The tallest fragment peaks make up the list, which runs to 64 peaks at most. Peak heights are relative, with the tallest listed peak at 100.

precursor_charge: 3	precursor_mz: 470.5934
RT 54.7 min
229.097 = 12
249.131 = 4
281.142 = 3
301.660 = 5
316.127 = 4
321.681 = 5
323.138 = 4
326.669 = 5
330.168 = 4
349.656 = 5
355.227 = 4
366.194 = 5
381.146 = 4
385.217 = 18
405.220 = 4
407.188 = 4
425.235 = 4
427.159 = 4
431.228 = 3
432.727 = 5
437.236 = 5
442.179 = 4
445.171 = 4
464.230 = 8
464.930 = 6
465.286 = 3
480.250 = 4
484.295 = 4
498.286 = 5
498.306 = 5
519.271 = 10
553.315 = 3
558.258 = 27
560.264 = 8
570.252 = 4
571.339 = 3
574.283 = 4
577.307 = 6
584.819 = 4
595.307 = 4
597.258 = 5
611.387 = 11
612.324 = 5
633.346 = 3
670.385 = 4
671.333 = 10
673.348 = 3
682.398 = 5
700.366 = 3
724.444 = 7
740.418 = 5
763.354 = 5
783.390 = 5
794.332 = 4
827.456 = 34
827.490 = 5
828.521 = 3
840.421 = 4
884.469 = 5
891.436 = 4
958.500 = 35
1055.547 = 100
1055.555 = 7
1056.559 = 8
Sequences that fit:
  AIGLPMSELITHK, probability 99%
Mass error: -11.7 ppm
Explained intensity: 34%
Cleavages seen: 8 of 12
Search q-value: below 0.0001
Order not shown by the fragments: A1-G3, T11-K13
What each peak is: y3 = 385.217, PMSE internal = 445.171, precursor-NH3+++ = 464.930, y4 = 498.306, y9-H2O++ = 519.271, PMSEL internal = 558.258, y10++ = 584.819, y5 = 611.387, y6 = 740.418, y7 = 827.456, y8 = 958.500, y9 = 1055.555, y9 isotope = 1056.559

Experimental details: The protein sample was treated with trypsin for digestion.